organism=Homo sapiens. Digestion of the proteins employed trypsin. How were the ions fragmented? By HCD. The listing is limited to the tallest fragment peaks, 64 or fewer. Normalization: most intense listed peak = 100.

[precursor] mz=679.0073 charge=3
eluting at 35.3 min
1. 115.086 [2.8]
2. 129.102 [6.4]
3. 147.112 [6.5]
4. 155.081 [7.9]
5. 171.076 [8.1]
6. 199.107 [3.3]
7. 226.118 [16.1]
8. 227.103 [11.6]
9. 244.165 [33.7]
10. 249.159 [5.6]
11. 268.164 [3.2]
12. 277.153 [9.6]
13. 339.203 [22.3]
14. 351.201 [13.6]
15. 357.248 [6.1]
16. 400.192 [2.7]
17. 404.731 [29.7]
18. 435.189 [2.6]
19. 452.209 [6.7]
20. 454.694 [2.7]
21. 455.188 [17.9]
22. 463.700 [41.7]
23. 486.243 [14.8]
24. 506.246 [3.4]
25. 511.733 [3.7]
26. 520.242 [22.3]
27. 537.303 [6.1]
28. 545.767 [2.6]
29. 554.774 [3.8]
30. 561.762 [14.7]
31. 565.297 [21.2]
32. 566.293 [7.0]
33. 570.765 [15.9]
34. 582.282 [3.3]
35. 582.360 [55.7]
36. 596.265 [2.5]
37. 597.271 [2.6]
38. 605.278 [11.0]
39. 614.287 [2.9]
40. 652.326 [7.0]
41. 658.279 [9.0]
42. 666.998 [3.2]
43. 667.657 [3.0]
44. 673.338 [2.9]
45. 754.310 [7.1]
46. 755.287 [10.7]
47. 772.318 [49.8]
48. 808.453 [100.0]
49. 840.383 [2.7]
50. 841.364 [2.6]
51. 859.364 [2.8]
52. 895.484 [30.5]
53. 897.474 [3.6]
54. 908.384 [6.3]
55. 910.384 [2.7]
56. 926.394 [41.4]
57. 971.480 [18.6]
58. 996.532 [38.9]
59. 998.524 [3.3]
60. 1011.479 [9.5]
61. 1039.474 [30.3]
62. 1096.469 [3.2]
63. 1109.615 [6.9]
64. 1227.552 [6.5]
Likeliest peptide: ENREENPGLTSPEPQLPK
Match probability: 0.99
PTMs: none | Theoretical neutral mass: 2034.0018 Da | Precursor mass error: -0.8 ppm | Intensity explained: 83% | Bond coverage: 12 of 17 | Protein match: Zinc finger and SCAN domain-containing protein 5A (ZSCAN5A, Q9BUG6) | Taxon: Homo sapiens | Observed mass: 2034.000 Da | Residues whose order the peaks leave open: E1-R3, P12-E13, P14-Q15
Explained peaks:
* 129.10 = y1-H2O+
* 147.11 = y1+
* 155.08 = internal PG
* 199.11 = internal PE-CO
* 226.12 = internal PQ
* 227.10 = internal PE
* 244.17 = y2+
* 268.16 = internal PGL
* 339.20 = internal PQL
* 357.25 = y3+
* 400.19 = b3+
* 404.73 = y7++
* 435.19 = b7++
* 452.21 = internal PEPQ
* 454.69 = b8-H2O++
* 455.19 = b8-NH3++
* 463.70 = b8++
* 511.73 = b9-NH3++
* 520.24 = b9++
* 561.76 = b10-H2O++
* 565.30 = internal PEPQL
* 570.77 = b10++
* 582.36 = y5+
* 605.28 = b11-H2O++
* 614.29 = b11++
* 658.28 = b5+
* 754.31 = b6-H2O+
* 755.29 = b6-NH3+
* 772.32 = b6+
* 808.45 = y7+
* 895.48 = y8+
* 908.38 = b8-H2O+
* 926.39 = b8+
* 996.53 = y9+
* 1011.48 = a9+
* 1039.47 = b9+
* 1109.62 = y10+
* 1227.55 = b11+